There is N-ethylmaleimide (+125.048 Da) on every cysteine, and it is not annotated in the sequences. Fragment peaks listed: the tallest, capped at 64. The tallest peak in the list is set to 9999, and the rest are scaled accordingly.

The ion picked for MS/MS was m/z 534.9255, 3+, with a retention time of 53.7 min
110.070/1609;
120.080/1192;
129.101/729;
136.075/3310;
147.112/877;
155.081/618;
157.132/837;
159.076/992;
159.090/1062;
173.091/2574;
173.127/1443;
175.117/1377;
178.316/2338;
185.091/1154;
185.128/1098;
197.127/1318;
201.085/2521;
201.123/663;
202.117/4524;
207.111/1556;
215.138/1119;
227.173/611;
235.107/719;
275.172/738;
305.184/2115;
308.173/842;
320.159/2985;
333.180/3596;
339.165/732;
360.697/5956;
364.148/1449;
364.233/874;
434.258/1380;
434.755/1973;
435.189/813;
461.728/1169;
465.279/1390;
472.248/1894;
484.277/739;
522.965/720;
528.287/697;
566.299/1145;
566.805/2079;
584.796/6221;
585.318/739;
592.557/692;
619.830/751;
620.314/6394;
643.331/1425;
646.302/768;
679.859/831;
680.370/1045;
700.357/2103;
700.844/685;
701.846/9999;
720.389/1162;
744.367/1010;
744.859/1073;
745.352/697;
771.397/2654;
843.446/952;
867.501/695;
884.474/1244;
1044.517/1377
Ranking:
* AEYAVFSN[+0.9840]AGNFRR | 90%
Chemical formula: C71H103N21O22 | Backbone bonds with an ion: 6 of 13 | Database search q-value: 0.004 | Observed mass: 1601.755 Da | Stretches of unproven order: A1-E2, V5-F6, S7-N8, A9-R13
Fragment ions: F immonium (120.080) | Y immonium (136.075) | a2+ (173.091) | y1+ (175.117) | b2+ (201.085) | internal YA-CO (207.111) | internal YA (235.107) | y6++ (360.697) | b3+ (364.148) | b4+ (435.189) | y8++ (461.728) | y10++ (584.796) | y11++ (620.314) | y12++ (701.846) | y6+ (720.389)

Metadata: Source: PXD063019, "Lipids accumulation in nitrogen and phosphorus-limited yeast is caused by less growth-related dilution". The study's record names Yarrowia lipolytica and Rhodotorula toruloides. Recorded for this sample: strain: IFO0880; material: cells; method: label-free data-dependent acquisition, Orbitrap Fusion Lumos. The digest was prepared with trypsin. MS2 fragmentation method: HCD.